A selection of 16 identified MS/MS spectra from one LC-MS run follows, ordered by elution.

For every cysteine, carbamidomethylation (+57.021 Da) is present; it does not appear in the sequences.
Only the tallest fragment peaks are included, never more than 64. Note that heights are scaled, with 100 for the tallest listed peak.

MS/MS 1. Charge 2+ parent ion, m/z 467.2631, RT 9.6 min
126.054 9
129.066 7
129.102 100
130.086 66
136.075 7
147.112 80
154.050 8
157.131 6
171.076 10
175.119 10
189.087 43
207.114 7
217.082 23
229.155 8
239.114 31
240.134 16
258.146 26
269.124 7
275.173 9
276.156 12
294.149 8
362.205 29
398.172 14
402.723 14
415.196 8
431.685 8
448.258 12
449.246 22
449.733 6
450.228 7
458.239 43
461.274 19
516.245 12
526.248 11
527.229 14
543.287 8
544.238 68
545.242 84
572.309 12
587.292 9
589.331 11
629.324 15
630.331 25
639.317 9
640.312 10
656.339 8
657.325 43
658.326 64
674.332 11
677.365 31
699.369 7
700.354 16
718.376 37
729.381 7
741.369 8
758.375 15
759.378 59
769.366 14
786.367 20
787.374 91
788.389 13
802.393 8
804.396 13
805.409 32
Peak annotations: {"147.112": "y1", "448.258": "y4", "677.365": "y6", "543.287": "b5", "674.332": "b6", "129.102": "y1-H2O", "130.086": "y1-NH3", "788.389": "y7-NH3", "240.134": "b2-NH3"}
Sequences that fit:
- KQTQGMIK [0.99]
Formula: C39H72N12O12S; Calculated mass: 932.5113 Da; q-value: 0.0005; Observed mass: 932.512 Da
Another precursor seems to contribute: SEEQVSGAK, 2+, precursor 467.73. Ions: b2 217.082, y3 275.173, y4 362.205, y5 461.274, y6 589.331, y7 718.376

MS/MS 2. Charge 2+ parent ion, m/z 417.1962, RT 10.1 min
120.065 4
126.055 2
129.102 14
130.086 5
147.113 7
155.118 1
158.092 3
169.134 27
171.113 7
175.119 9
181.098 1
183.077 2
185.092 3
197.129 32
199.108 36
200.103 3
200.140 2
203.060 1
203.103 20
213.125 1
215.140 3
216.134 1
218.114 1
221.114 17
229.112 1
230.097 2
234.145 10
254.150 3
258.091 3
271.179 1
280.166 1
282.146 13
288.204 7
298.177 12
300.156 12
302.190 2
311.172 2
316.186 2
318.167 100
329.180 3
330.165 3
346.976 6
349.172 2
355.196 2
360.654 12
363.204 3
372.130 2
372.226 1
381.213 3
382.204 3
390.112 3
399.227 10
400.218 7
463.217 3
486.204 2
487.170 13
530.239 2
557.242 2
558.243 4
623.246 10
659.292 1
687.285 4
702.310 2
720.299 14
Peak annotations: {"147.113": "y1", "234.145": "y2", "349.172": "y3", "463.217": "y4", "623.246": "y5", "720.299": "y6", "360.654": "y6++", "687.285": "b6", "129.102": "y1-H2O", "130.086": "y1-NH3", "216.134": "y2-H2O"}
Sequences that fit:
- IPCNDSK [0.90]
Formula: C33H56N10O13S; Calculated mass: 832.3749 Da; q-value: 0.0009; Observed mass: 832.378 Da

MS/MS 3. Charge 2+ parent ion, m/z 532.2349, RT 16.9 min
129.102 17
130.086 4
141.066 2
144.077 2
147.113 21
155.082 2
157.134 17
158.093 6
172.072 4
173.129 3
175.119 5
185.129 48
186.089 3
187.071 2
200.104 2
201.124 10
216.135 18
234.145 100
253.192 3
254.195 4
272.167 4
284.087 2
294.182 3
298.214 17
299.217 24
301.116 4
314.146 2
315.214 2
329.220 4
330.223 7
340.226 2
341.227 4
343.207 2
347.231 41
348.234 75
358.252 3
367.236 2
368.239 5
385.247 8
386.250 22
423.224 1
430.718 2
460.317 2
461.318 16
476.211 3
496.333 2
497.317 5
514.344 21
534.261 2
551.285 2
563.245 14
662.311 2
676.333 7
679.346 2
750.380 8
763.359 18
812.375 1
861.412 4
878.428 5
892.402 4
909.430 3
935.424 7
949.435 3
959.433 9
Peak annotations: {"175.119": "y1", "476.211": "y4", "563.245": "y5", "676.333": "y6", "763.359": "y7", "892.402": "y8", "949.435": "y9", "172.072": "b2", "301.116": "b3", "158.093": "y1-NH3", "284.087": "b3-NH3", "144.077": "a2"}
Sequences that fit:
- NGESLSEGDR [0.90]
Formula: C40H66N14O20; Calculated mass: 1062.4578 Da; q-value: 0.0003; Observed mass: 1062.455 Da

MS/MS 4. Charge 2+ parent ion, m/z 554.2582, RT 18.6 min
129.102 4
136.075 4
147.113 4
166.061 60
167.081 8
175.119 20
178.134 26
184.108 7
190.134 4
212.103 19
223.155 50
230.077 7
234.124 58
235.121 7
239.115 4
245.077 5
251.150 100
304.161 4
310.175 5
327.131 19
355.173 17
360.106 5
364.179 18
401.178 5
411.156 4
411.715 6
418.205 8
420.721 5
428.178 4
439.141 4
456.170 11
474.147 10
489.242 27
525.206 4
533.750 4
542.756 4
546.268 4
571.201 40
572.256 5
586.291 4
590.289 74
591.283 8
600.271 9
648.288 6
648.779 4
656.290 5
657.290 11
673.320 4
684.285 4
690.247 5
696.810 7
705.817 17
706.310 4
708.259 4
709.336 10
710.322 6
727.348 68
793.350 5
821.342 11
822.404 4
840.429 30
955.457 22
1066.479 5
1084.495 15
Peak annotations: {"175.119": "y1", "418.205": "y3", "489.242": "y4", "586.291": "y5", "673.320": "y6", "401.178": "y3-NH3", "656.290": "y6-NH3", "136.075": "imm Y"}
Sequences that fit:
- AEAYSPAENR [0.90]
Formula: C46H70N14O18; Calculated mass: 1106.4993 Da; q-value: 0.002; Observed mass: 1106.502 Da
Another precursor seems to contribute: LHPNDEDIHTANER, 3+, precursor 554.26. Ions: b2 251.150, y2 304.161, y5 590.289, b6 706.310, y6 727.348, b7 821.342, y7 840.429, y8 955.457, y9 1084.495

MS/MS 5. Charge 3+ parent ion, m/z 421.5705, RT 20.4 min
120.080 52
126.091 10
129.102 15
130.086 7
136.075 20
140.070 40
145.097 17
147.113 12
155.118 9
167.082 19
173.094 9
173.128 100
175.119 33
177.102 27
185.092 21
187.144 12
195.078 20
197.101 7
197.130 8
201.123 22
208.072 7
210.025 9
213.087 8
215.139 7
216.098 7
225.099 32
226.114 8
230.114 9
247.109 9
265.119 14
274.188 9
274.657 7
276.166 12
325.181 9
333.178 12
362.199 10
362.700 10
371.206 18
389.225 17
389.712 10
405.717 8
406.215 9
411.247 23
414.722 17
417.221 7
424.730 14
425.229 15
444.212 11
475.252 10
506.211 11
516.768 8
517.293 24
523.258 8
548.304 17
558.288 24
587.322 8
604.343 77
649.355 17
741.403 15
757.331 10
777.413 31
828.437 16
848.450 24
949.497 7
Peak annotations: {"175.119": "y1", "274.188": "y2", "411.247": "y3", "548.304": "y4", "274.657": "y4++", "649.355": "y5", "325.181": "y5++", "777.413": "y7", "848.450": "y8", "424.730": "y8++", "949.497": "y9", "475.252": "y9++", "201.123": "b2", "173.128": "a2", "230.114": "internal-TAG", "425.229": "y8++ 13C"}
Sequences that fit:
- SLLTAGATHHVR [0.99]
Formula: C54H91N19O16; Calculated mass: 1261.6891 Da; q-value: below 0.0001; Observed mass: 1261.690 Da

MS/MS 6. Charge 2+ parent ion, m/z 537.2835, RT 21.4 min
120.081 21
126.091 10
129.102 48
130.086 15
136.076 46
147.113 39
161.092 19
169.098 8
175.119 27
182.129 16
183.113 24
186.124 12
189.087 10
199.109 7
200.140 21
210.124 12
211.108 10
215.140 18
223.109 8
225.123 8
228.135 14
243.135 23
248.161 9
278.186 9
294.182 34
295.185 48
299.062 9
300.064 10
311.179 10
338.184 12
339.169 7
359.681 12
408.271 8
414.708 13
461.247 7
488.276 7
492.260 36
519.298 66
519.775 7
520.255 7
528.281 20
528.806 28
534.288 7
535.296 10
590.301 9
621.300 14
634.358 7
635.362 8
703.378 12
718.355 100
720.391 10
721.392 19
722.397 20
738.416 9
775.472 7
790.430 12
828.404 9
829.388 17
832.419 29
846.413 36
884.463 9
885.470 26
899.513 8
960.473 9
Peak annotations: {"175.119": "y1", "461.247": "y4", "703.378": "y6", "832.419": "y7", "960.473": "y8", "828.404": "b7", "225.123": "b2-NH3", "528.281": "prec-H2O++"}
Sequences that fit:
- IQELEQSAR [0.90]
Formula: C44H76N14O17; Calculated mass: 1072.5513 Da; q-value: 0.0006; Observed mass: 1072.552 Da

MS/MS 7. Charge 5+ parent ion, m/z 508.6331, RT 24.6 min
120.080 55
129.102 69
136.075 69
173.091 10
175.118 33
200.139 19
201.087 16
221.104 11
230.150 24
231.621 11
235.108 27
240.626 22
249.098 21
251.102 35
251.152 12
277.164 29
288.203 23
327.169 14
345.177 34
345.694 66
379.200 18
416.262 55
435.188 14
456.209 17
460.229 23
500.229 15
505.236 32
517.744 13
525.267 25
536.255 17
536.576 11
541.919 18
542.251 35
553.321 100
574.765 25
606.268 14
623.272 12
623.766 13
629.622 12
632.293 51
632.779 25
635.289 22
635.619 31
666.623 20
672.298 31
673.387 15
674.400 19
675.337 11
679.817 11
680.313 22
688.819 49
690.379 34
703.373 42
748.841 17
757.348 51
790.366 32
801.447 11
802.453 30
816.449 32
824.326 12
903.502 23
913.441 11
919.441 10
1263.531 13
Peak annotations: {"175.118": "y1", "288.203": "y2", "416.262": "y3", "553.321": "y4", "277.164": "y4++", "690.379": "y5", "345.694": "y5++", "919.441": "y7", "460.229": "y7++", "517.744": "y8++", "574.765": "y9++", "688.819": "y11++", "757.348": "y12++", "505.236": "y12+++", "635.289": "y15+++", "230.150": "b2", "345.177": "b3", "173.091": "b3++", "623.272": "y10-H2O++", "623.766": "y10-NH3++", "679.817": "y11-H2O++", "680.313": "y11-NH3++", "748.841": "y12-NH3++", "327.169": "b3-H2O", "251.152": "internal-HL", "120.080": "imm F", "136.075": "imm Y", "635.619": "y15+++ 13C"}
Sequences that fit:
- TKDYQDFQHLDNDNDHHQLR [0.99]
Formula: C107H155N35O38; Calculated mass: 2538.1272 Da; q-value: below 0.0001; Observed mass: 2538.129 Da

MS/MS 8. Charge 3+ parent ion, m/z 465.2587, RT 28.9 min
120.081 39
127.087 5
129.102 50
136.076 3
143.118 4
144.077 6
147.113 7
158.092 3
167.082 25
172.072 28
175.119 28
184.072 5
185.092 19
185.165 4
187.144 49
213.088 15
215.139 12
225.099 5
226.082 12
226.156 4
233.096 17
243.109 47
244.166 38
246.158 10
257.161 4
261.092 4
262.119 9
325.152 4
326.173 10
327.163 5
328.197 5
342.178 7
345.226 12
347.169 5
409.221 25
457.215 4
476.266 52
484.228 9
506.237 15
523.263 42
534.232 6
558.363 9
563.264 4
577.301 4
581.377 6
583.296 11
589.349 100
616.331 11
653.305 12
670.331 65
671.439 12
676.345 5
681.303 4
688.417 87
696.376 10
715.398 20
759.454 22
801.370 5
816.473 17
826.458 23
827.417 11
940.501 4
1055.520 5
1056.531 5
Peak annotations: {"175.119": "y1", "347.169": "y3", "484.228": "y4", "583.296": "y5", "696.376": "y6", "827.417": "y7", "940.501": "y8", "1055.520": "y9", "158.092": "y1-NH3", "1056.531": "y9 13C"}
Sequences that fit:
- LKPDIMIVHGDR [0.90]
Formula: C61H104N18O17S; Calculated mass: 1392.7548 Da; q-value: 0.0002; Observed mass: 1392.754 Da
Another precursor seems to contribute: NGAVIMAVR, 2+, precursor 465.76. Ions: b2 172.072, b3 243.109, b4 342.178, y3 345.226, y4 476.266, y5 589.349, y6 688.417, y7 759.454, y8 816.473

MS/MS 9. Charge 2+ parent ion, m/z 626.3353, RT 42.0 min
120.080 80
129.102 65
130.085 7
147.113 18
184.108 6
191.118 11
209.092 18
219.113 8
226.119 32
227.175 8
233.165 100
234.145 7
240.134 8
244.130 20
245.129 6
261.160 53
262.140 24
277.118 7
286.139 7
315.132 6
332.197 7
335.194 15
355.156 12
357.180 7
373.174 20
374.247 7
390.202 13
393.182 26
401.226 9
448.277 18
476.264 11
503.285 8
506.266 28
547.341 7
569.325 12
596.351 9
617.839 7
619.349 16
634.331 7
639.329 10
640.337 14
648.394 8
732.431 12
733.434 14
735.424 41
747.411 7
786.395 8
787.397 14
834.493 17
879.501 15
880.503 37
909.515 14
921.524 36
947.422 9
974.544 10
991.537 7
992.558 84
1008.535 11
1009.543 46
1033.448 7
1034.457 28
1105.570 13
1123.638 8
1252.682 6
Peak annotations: {"147.113": "y1", "262.140": "y2", "393.182": "y3", "506.266": "y4", "619.349": "y5", "732.431": "y6", "879.501": "y7", "1008.535": "y8", "244.130": "b2", "373.174": "b3", "1105.570": "b9", "129.102": "y1-H2O", "130.085": "y1-NH3", "226.119": "b2-H2O", "355.156": "b3-H2O", "374.247": "internal-FLI", "390.202": "internal-EFL", "503.285": "internal-EFLI", "120.080": "imm F"}
Sequences that fit:
- DKEFLILMDK [0.99]
Formula: C57H94N12O17S; Calculated mass: 1250.6581 Da; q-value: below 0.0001; Observed mass: 1250.656 Da
Another precursor seems to contribute: FLASVSTVLTSK, 2+, precursor 626.86. Ions: y2 234.145, b2 261.160, b3 332.197, y3 335.194, y4 448.277, y6 648.394, y7 735.424, y8 834.493, y9 921.524, y10 992.558

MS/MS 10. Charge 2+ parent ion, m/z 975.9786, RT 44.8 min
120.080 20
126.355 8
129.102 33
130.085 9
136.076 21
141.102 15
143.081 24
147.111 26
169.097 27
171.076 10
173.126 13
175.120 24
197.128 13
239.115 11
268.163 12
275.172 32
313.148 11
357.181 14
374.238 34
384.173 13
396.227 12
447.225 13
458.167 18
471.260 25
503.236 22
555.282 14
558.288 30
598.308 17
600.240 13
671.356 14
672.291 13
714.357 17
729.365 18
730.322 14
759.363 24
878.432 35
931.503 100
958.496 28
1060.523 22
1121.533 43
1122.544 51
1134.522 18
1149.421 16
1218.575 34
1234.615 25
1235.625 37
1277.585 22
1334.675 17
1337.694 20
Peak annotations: {"147.111": "y1", "275.172": "y3", "374.238": "y4", "878.432": "y9", "1121.533": "y11", "1234.615": "y12", "143.081": "b2", "357.181": "b4", "129.102": "y1-H2O", "130.085": "y1-NH3", "600.240": "b6-H2O", "1122.544": "y11 13C", "1235.625": "y12 13C"}
Sequences that fit:
- AAVDCTVLGWGSCTVVGAK [0.90]
Formula: C83H135N23O27S2; Calculated mass: 1949.9339 Da; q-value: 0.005; Observed mass: 1949.943 Da

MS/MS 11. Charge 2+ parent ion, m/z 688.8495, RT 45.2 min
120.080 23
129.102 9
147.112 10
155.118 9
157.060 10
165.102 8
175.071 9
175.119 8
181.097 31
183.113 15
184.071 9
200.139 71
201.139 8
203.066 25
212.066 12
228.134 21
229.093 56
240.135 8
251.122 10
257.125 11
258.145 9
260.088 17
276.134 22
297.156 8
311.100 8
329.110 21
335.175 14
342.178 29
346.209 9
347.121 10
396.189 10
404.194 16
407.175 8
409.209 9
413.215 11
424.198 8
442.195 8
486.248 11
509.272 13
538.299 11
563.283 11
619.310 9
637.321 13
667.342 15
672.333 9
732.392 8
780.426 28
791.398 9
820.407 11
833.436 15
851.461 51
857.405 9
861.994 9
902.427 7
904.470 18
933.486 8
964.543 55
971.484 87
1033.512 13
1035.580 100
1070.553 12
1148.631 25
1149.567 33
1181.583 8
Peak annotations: {"175.119": "y1", "619.310": "y5", "732.392": "y6", "833.436": "y7", "904.470": "y8", "1033.512": "y9"}
Sequences that fit:
- ETLEATLDSLER [0.90]
Formula: C57H97N15O24; Calculated mass: 1375.6831 Da; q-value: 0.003; Observed mass: 1375.684 Da
Another precursor seems to contribute: NNIALALEVTYR, 2+, precursor 688.88. Ions: b2 229.093, b3 342.178, b4 413.215, y4 538.299, y5 667.342, y6 780.426, y7 851.461, y8 964.543, y9 1035.580

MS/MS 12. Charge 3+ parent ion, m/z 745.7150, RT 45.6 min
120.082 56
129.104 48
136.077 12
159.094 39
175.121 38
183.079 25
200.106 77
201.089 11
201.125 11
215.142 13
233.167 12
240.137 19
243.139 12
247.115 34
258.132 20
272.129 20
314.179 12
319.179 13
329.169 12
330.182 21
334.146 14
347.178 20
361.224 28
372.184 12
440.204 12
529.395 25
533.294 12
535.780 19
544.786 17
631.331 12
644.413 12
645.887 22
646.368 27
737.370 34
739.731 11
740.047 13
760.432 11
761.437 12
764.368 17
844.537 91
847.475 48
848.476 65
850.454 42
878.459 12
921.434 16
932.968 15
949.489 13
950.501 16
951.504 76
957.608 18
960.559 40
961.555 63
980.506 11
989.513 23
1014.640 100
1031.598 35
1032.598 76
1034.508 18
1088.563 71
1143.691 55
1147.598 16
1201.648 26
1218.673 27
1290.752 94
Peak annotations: {"175.121": "y1", "361.224": "y3", "737.370": "y6", "850.454": "y7", "951.504": "y8", "1088.563": "y9", "544.786": "y9++", "1201.648": "y10", "932.968": "y15++", "989.513": "y16++", "921.434": "b7", "1147.598": "b9", "535.780": "y9-H2O++", "980.506": "y16-H2O++", "240.137": "b2-H2O", "740.047": "prec-NH3+++", "372.184": "internal-EIE", "120.082": "imm F", "136.077": "imm Y"}
Sequences that fit:
- KEIEEYELLHTLNFDSVR [0.99]
Formula: C100H155N25O33; Calculated mass: 2234.1219 Da; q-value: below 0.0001; Observed mass: 2234.123 Da

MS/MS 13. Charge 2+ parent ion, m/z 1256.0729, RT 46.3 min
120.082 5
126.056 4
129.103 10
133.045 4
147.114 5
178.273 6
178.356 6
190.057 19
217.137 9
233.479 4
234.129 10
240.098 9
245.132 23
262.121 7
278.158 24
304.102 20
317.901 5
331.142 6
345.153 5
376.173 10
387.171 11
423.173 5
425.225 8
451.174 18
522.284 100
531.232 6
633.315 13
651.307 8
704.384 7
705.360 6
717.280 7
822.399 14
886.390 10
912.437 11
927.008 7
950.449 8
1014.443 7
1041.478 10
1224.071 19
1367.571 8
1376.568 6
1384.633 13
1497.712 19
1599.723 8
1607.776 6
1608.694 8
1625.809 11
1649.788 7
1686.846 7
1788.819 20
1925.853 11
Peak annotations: {"147.114": "y1", "278.158": "y2", "425.225": "y3", "522.284": "y4", "912.437": "y7", "1041.478": "y8", "1384.633": "y11", "1497.712": "y12", "1788.819": "y14", "190.057": "b1", "304.102": "b2", "451.174": "b3", "886.390": "b7", "1014.443": "b8", "1599.723": "b13", "129.103": "y1-H2O", "633.315": "y5-H2O", "1607.776": "y13-H2O", "950.449": "y15-NH3++", "240.098": "b2-CH4SO", "387.171": "b3-CH4SO", "423.173": "a3", "217.137": "internal-PF-CO", "245.132": "internal-PF", "262.121": "internal-NF", "376.173": "internal-PFM", "120.082": "imm F"}
Sequences that fit:
- [Acetyl]-M[Oxidation]NFSGKYQLQSQENFEPFMK [0.99]
Formula: C112H163N27O35S2; Calculated mass: 2510.1246 Da; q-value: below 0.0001; Observed mass: 2510.131 Da

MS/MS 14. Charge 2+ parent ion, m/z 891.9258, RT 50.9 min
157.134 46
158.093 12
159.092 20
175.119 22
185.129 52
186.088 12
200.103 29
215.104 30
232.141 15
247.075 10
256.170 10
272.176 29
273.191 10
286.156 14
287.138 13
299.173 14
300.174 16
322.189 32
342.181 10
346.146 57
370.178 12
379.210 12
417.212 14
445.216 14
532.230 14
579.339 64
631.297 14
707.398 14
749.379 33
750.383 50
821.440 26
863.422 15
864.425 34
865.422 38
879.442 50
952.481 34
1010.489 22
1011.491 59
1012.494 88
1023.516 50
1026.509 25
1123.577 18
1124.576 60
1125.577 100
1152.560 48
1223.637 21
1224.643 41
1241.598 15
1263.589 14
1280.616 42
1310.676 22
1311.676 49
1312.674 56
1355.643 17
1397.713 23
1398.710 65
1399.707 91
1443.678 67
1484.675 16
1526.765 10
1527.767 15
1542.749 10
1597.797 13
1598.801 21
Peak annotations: {"175.119": "y1", "322.189": "y2", "879.442": "y7", "1026.509": "y8", "1241.598": "y10", "1355.643": "y11", "1484.675": "y12", "186.088": "b2", "299.173": "b3", "158.093": "a2"}
Sequences that fit:
- NALENSQFPTIMDFR [0.90]
Formula: C78H119N21O25S; Calculated mass: 1781.8407 Da; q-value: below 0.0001; Observed mass: 1781.837 Da
Another precursor seems to contribute: VDMVWIVGGSSVYQEAMNQPGHLR, 3+, precursor 891.77. Ions: b2 215.104, b3 346.146, y5 579.339, y6 707.398, y7 821.440, y8 952.481, y9 1023.516, y10 1152.560, y11 1280.616, y12 1443.678, y13 1542.749

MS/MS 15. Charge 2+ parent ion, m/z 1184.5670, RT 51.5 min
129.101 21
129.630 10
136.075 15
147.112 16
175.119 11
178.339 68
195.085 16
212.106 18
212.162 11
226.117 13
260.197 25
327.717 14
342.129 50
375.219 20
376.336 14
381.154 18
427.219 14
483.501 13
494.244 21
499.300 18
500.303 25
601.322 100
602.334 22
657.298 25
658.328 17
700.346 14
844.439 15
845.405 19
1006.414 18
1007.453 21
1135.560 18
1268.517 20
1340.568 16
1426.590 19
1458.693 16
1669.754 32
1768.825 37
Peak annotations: {"147.112": "y1", "260.197": "y2", "375.219": "y3", "601.322": "y5", "195.085": "b2", "381.154": "b4", "494.244": "b5", "657.298": "b6", "1006.414": "b9", "129.101": "y1-H2O", "342.129": "internal-PED", "136.075": "imm Y"}
Sequences that fit:
- HGGELYFSDVYASLEVPEDIK [0.90]
Formula: C108H158N24O36; Calculated mass: 2367.1271 Da; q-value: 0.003; Observed mass: 2367.119 Da

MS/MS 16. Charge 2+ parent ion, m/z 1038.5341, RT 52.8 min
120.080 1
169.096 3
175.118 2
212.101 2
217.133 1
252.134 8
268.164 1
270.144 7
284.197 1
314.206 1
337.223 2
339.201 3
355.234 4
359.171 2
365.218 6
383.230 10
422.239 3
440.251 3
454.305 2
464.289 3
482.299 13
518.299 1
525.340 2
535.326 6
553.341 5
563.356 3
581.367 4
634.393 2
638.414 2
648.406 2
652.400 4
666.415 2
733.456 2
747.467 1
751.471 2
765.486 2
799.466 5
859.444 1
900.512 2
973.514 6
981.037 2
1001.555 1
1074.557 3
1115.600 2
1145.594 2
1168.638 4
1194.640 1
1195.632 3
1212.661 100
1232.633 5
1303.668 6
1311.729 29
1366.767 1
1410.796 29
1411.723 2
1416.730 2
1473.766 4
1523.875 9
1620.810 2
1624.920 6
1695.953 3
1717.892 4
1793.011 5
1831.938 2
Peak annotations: {"175.118": "y1", "973.514": "y9", "1074.557": "y10", "1145.594": "y11", "1232.633": "y12", "1303.668": "y13", "1416.730": "y14", "1473.766": "y15", "1620.810": "y16", "1717.892": "y17", "859.444": "y17++", "1831.938": "y18", "359.171": "b3", "217.133": "a2", "120.080": "imm F"}
Sequences that fit:
- FPNPFGLASATPATSTPMIR [0.90]
Formula: C94H146N24O27S; Calculated mass: 2075.0510 Da; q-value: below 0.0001; Observed mass: 2075.054 Da
Another precursor seems to contribute: LGIPATIVVPNTTPALTIER, 2+, precursor 1038.61. Ions: b3 284.197, b7 666.415, b8 765.486, y7 799.466, y8 900.512, y9 1001.555, y10 1115.600, y11 1212.661, y12 1311.729, y13 1410.796, y14 1523.875, y15 1624.920, y16 1695.953, y17 1793.011

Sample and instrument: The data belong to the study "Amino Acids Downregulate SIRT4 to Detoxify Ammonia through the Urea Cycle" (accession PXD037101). Organism(s): Mus musculus. The study asks how amino acids regulate ammonia removal and shows that SIRT4 removes lysine carbamylation from ornithine transcarbamylase (OTC K307) to inactivate it. These two runs are carbamyl-lysine-enriched peptide analyses of mouse liver, used to screen for carbamylated proteins. Protease used: trypsin. The instrument was Orbitrap Fusion Lumos, and the fragmentation method was HCD.